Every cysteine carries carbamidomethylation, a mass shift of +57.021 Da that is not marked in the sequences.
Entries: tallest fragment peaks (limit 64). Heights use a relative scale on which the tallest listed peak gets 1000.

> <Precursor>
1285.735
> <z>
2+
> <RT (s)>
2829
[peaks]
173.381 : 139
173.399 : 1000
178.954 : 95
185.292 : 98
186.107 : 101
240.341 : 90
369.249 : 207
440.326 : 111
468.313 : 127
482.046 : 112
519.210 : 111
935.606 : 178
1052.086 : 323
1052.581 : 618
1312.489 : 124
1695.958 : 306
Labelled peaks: y9 935.606, y17 1695.958, y20++ 1052.086, b4 369.249, b5 468.313, a5 440.326, y20++ isotope 1052.581
Match: VIVGVPYFPSSSSITTPLGVAPILR [60%]; alternatively none of these [40%]
Neutral mass: 2569.455 Da

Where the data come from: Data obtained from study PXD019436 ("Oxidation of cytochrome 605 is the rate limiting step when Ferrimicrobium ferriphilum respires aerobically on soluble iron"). Species of origin: Ferrimicrobium acidiphilum DSM 19497. Recorded for this sample: run type: fraction series; strain: DSM 19497; material: cells; fraction: basic reverse phase fraction 08. Digestion: trypsin. Data were collected with HCD fragmentation on Orbitrap Fusion.